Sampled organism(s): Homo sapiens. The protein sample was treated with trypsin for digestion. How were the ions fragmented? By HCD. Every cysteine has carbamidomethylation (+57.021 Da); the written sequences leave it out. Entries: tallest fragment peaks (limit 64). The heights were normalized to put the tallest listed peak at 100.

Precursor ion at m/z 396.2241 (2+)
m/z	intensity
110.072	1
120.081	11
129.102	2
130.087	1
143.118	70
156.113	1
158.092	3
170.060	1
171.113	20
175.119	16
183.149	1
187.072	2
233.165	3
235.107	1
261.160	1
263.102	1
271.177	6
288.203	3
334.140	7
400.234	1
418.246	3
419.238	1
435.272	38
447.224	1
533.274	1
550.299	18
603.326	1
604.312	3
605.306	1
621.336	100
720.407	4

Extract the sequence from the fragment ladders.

For the precursor at m/z 396.2241 in charge state 2+, the neutral mass is 790.434 Da.

y series, read from the C-terminus, beginning at water plus a proton (19.018):
y1 175.119: +156.101 = R
y2 288.203: +113.084 = L/I
y3 435.272: +147.069 = F
y4 550.299: +115.027 = a mass that would fit D
y5 621.336: +71.037 = A
y6 720.407: +99.071 = V
Remaining mass between the last y ion and MH+: 71.03 = A

Sequence with mass gaps: AVA[gap 115.027]FLR. Leu and Ile weigh the same, so both are written L.

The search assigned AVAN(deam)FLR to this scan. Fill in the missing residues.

- N(deam): calculated 115.027, observed 115.027
Calculated mass 790.434 Da; observed 790.434 Da.

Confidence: 85%
Alternatives: AVAN(deam)FIR - 15%
Fragment assignments (best match): 120.081 = Imm-F | 143.118 = a2 | 158.092 = y1-17 | 171.113 = b2 | 175.119 = y1 | 187.072 = internal-AN(deam) | 233.165 = internal-FL-28 | 235.107 = internal-N(deam)F-28 | 261.160 = internal-FL | 263.102 = internal-N(deam)F | 271.177 = y2-17 | 288.203 = y2 | 334.140 = internal-AN(deam)F | 418.246 = y3-17 | 435.272 = y3 | 447.224 = internal-AN(deam)FL | 533.274 = y4-17 | 550.299 = y4 | 604.312 = y5-17 | 621.336 = y5 | 720.407 = y6